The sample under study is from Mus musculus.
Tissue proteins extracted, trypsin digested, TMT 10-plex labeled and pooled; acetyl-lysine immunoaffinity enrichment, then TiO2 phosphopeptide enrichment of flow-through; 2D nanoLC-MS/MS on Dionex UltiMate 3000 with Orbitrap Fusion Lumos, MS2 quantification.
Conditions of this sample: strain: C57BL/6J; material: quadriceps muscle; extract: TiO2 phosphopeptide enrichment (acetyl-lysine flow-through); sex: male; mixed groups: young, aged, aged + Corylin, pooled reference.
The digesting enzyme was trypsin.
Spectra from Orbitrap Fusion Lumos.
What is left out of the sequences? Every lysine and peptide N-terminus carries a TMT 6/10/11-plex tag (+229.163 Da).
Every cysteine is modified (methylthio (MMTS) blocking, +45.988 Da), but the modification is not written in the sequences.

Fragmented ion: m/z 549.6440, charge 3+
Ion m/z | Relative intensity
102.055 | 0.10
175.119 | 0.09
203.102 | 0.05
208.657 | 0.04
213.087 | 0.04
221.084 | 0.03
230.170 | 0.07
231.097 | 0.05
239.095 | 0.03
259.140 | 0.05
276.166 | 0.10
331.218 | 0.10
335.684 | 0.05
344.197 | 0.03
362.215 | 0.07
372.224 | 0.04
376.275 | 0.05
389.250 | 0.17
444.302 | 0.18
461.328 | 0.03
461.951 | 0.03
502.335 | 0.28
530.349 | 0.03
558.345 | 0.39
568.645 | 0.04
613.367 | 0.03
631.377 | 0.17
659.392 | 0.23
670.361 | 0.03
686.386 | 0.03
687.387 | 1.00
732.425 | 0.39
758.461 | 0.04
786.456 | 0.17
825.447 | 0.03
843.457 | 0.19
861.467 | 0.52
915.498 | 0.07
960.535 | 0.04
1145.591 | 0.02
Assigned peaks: 175.119 (y1 +R), 276.166 (y2 +T), 389.250 (y3 +L), 502.335 (y4 +I), 631.377 (y5 +Q(+0.98)), 732.425 (y6 +T), 861.467 (y7 +E), 960.535 (y8 +V), 331.218 (b1 +T), 444.302 (b2 +I), 558.345 (b3 +N), 687.387 (b4 +E), 786.456 (b5 +V), 915.498 (b6 +E), 1145.591 (b8 +TQ(+0.98)), 259.140 (y2-NH3), 372.224 (y3-NH3), 613.367 (y5-H2O), 843.457 (y7-H2O), 670.361 (b4-NH3), 530.349 (a3), 659.392 (a4), 758.461 (a5), 203.102 (internal ET-CO), 213.087 (internal ET-H2O), 231.097 (internal ET), 102.055 (E immonium), 230.170 (whole tag)
Candidate: TINEVETQ(+0.98)ILTR
Estimated probability: 99%
Mods: deamidation on Q8; Theoretical neutral mass: 1645.9090 Da; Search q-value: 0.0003; Neutral mass: 1645.910 Da; Order taken from the database: none